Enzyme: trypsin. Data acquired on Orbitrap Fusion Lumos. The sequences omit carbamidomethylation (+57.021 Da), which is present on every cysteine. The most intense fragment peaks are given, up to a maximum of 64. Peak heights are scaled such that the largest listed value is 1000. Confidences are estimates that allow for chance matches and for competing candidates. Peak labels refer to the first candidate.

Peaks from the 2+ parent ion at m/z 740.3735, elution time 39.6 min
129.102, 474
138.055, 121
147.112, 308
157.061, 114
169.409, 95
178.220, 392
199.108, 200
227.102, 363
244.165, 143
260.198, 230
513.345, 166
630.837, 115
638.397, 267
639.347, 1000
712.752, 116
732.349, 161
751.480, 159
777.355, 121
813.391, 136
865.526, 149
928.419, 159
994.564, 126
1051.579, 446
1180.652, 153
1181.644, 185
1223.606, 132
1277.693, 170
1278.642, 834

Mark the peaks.
147.112 [y1+]; 260.198 [y2+]; 638.397 [y6+]; 751.480 [y7+]; 865.526 [y8+]; 994.564 [y9+]; 1051.579 [y10+]; 1277.693 [y12+]; 639.347 [y12++]; 129.102 [y1-H2O+]; 630.837 [y12-NH3++]; 199.108 [int PE-CO]; 227.102 [int PE]

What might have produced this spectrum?
SDPEGENIHAGLLK, probability 0.99

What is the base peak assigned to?
The peak at m/z 639.347 is the ion y12++, which here means the last 12 residues (PEGENIHAGLLK), charge 2+.